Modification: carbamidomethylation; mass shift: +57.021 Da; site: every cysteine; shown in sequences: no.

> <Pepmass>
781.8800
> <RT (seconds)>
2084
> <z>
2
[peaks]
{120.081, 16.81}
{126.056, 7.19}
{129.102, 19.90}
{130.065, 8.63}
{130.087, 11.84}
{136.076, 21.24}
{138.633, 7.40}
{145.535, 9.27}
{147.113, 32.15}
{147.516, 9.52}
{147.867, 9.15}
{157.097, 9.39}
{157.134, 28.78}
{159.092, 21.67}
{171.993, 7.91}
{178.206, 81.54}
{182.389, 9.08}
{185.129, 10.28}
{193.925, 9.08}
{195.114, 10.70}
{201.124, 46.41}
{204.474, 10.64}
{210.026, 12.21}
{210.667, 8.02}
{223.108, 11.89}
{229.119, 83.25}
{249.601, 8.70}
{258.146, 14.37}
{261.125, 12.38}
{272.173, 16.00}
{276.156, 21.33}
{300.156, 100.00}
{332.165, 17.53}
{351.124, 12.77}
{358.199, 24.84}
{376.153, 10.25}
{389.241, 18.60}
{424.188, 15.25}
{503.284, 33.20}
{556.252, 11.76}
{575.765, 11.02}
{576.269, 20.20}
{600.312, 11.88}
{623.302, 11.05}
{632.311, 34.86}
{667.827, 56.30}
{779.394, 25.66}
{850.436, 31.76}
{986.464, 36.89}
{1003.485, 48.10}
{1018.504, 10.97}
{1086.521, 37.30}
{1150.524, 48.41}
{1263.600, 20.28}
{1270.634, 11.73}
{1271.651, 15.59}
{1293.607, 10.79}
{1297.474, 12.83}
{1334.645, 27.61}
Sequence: VEAIM[Oxidation]H[Oxidation]AFENLEK (confidence 90%)
Intensity explained: 66%
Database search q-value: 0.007
Species: Homo sapiens
Measured neutral mass: 1561.745 Da
Residues whose order the peaks leave open: V1-E2, F8-E9
Peak identities:
147.113  y1
276.156  y2
389.241  y3
503.284  y4
779.394  y6
850.436  y7
1003.485  y8
1150.524  y9
575.765  y9++
1263.600  y10
632.311  y10++
1334.645  y11
667.827  y11++
229.119  b2
300.156  b3
129.102  y1-H2O
130.087  y1-NH3
258.146  y2-H2O
986.464  y8-NH3
1086.521  y9-CH4SO
600.312  y10-CH4SO++
623.302  y10-H2O++
201.124  a2
157.134  AI-CO internal
185.129  AI internal
261.125  IM[Oxidation] internal
332.165  AIM[Oxidation] internal
120.081  imm F

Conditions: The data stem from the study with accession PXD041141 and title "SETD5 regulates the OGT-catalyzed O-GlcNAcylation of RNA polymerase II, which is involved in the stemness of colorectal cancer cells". Material from Homo sapiens was analysed. Conditions of this sample: material: cells; genotype: overexpression of Flag-tagged SETD5 and OGT; treatment: Thiamet-G (OGA inhibitor); extract: anti-FLAG immunoprecipitation, SETD5 gel band in-gel tryptic digest. Proteins were digested with trypsin. MS/MS on Orbitrap Fusion Lumos, fragmentation by HCD.